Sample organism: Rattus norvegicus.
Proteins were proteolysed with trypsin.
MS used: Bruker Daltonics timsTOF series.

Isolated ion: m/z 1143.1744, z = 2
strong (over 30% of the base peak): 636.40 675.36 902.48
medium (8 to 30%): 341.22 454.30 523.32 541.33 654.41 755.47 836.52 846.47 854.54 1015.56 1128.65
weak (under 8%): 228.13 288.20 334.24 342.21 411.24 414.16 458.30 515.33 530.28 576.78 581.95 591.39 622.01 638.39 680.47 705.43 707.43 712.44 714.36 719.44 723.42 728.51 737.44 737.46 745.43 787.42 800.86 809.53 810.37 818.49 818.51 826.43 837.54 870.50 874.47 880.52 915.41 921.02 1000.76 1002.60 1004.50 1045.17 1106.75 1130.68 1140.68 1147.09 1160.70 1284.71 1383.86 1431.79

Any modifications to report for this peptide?
Yes, this peptide carries carbamidomethylation on C17.

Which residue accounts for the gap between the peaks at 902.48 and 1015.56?
The spacing of 113.08 matches leucine or isoleucine (L/I), whose residue mass is 113.08.

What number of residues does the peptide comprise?
Number of residues: 22.

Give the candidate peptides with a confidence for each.
NLLLSLTVFGVILGAVC[Carbamidomethyl]GGLLR, probability 99%

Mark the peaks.
288.20 is y2 +LR | 515.33 is y5 +GGL | 675.36 is y6 +C[Carbamidomethyl] | 902.48 is y9 +GAV | 1015.56 is y10 +L | 1128.65 is y11 +I | 1431.79 is y14 +FGV | 228.13 is b2 +NL | 341.22 is b3 +L | 454.30 is b4 +L | 541.33 is b5 +S | 654.41 is b6 +L | 755.47 is b7 +T | 854.54 is b8 +V | 1383.86 is b13 | 523.32 is b5-H2O | 636.40 is b6-H2O | 737.46 is b7-H2O | 836.52 is b8-H2O | 1140.68 is b11-NH3

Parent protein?
Excitatory amino acid transporter 2 (Slc1a2, P31596), residues 44 to 65; number of other genes with the same peptide: 4.

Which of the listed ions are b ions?
b2, b3, b4, b5, b6, b7, b8 and b13.